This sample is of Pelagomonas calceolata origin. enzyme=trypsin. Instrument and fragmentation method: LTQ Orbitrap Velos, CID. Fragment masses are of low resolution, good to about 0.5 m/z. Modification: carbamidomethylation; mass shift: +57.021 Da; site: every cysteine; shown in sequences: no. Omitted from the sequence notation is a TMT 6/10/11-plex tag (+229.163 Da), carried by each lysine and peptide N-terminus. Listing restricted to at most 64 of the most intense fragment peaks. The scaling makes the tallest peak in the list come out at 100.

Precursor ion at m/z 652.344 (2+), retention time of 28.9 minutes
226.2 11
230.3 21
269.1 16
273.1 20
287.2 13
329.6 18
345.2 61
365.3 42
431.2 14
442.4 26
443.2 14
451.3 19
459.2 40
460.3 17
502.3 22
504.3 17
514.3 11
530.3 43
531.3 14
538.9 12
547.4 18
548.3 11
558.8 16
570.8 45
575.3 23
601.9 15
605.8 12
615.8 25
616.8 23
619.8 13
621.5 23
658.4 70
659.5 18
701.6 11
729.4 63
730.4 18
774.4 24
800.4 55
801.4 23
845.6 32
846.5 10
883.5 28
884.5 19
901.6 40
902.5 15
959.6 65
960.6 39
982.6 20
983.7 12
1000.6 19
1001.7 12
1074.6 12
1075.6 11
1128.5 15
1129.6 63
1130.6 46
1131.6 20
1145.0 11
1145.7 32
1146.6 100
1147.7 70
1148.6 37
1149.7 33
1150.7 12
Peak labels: 504.3 is y4, 575.3 is y5 +A, 774.4 is y7 +QA, 845.6 is y8 +A, 959.6 is y9 +N, 345.2 is b1 +D, 459.2 is b2 +N, 530.3 is b3 +A, 658.4 is b4 +Q, 729.4 is b5 +A, 800.4 is b6 +A, 901.6 is b7 +T, 1000.6 is b8 +V, 1129.6 is b9 +E, 287.2 is y2-17, 883.5 is b7-18, 982.6 is b8-18, 431.2 is a2, 502.3 is a3, 460.3 is b2 13C, 531.3 is b3 13C, 659.5 is b4 13C, 730.4 is b5 13C, 801.4 is b6 13C, 846.5 is y8 13C, 902.5 is b7 13C, 960.6 is y9 13C, 983.7 is b8-18 13C, 1001.7 is b8 13C, 1130.6 is b9 13C
Match: DNAQAATVER [confident, 99%]
PTMs: only the fixed ones; Elemental formula: C50[13C]4H91N16[15N]O20; Theoretical neutral mass: 1302.6731 Da; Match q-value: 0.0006; Residues the ladder does not order: none